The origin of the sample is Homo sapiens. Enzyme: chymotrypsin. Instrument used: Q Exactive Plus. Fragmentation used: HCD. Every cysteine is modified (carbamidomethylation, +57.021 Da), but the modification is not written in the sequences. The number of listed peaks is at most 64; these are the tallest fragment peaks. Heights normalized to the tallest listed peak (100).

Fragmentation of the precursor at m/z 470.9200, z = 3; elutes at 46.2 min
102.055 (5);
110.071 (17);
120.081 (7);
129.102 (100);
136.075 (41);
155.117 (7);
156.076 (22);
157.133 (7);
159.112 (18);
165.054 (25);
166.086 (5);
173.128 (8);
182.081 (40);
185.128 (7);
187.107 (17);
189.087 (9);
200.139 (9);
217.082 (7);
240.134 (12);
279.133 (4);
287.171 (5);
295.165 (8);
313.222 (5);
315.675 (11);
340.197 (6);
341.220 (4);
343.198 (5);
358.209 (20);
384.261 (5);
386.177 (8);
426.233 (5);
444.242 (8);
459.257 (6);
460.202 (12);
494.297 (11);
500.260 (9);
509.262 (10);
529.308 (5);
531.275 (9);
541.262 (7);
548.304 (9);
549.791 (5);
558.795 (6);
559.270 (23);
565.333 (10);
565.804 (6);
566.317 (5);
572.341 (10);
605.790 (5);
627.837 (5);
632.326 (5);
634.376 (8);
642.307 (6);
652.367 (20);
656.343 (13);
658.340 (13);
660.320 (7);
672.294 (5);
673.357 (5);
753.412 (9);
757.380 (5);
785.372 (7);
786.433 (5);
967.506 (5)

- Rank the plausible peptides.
  VSEKDVTSAKALY, probability 0.99

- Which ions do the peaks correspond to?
  182.081 [y1], 295.165 [y2], 494.297 [y4], 565.333 [y5], 652.367 [y6], 753.412 [y7], 967.506 [y9], 548.304 [y10(2+)], 656.343 [y12(2+)], 187.107 [b2], 444.242 [b4], 559.270 [b5], 658.340 [b6], 558.795 [b11(2+)], 426.233 [b4-H2O], 541.262 [b5-H2O], 549.791 [b11-H2O(2+)], 159.112 [a2], 531.275 [a5], 287.171 [SAK internal], 313.222 [KAL internal], 343.198 [KDV internal], 358.209 [SAKA internal], 384.261 [AKAL internal], 460.202 [SEKD internal], 102.055 [imm E], 136.075 [imm Y]